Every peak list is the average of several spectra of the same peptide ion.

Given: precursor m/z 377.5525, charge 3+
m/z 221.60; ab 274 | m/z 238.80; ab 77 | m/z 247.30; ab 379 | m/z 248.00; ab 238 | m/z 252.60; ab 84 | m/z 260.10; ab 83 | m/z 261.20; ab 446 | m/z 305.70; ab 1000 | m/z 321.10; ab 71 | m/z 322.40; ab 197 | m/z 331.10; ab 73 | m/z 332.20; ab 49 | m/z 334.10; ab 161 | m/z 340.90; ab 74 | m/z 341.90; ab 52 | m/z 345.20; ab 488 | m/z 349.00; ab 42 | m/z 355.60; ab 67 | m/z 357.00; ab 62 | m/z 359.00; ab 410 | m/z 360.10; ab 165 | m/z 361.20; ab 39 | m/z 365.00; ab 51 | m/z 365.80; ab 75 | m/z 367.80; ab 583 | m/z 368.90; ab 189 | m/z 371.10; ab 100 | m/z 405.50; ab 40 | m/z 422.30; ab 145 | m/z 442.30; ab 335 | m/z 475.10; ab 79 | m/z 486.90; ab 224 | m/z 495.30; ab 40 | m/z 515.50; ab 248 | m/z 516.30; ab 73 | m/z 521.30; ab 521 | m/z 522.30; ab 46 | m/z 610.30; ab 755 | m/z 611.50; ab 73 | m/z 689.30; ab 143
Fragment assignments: 221.60 y(4) 2+; 252.60 b(5)-NH3 2+ or b(5)-H2O 2+; 261.20 b(5) 2+; 305.70 y(6) 2+; 345.20 y(3); 422.30 b(4); 442.30 y(4); 521.30 b(5); 522.30 b(5) M+1; 610.30 y(6); 689.30 b(7)
Proposed peptide: GHQVVPAPLGR - 90%
PTMs: none; Formula: C50H83N17O13; Calculated monoisotopic mass: 1129.6356 Da; Matched intensity: 51%; Cleavages seen: 4 of 10; From protein: Glucosidase 2 subunit alpha (gls2, Q9US55); Organism: Schizosaccharomyces pombe

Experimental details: The sample derives from Schizosaccharomyces pombe. Tandem mass spectra were obtained by CID. MS2 resolution: low (0.5 m/z tolerance).